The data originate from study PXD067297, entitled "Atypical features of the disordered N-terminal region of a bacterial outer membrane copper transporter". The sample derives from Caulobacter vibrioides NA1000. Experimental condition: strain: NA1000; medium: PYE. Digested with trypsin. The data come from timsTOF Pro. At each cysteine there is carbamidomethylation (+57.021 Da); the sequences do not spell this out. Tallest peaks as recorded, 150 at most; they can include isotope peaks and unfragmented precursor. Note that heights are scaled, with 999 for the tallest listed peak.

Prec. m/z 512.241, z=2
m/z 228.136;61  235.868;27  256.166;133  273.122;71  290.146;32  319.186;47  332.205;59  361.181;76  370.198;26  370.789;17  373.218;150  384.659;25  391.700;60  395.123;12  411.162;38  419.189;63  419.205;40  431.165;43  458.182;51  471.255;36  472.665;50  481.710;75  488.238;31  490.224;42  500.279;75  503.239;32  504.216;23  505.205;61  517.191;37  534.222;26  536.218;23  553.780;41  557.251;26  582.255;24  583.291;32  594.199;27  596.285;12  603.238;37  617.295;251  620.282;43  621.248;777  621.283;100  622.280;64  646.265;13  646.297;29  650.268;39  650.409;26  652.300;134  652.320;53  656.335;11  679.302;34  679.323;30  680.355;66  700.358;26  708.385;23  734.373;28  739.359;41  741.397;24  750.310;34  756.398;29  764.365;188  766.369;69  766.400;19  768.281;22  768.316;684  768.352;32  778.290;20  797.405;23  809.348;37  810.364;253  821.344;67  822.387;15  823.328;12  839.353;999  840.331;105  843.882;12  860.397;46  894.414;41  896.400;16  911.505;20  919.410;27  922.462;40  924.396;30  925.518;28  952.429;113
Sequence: ALAFSDEDR, 0.99
Share of listed intensity explained: 48%
Bond coverage: 7 of 8
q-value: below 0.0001
Protein match: Coproporphyrinogen-III oxidase (hemN, A0A0H3C9G8)
Residues: 360-368
Precursor neutral mass: 1022.467 Da
Identified fragments: {"290.15": "y(2)", "419.19": "y(3)", "534.22": "y(4)", "621.25": "y(5)", "768.32": "y(6)", "384.66": "y(6)^2", "839.35": "y(7)", "952.43": "y(8)", "256.17": "b(3)", "273.12": "y(2)-NH3", "517.19": "y(4)-NH3", "603.24": "y(5)-H2O", "750.31": "y(6)-H2O", "821.34": "y(7)-H2O", "503.24": "precursor-H2O^2"}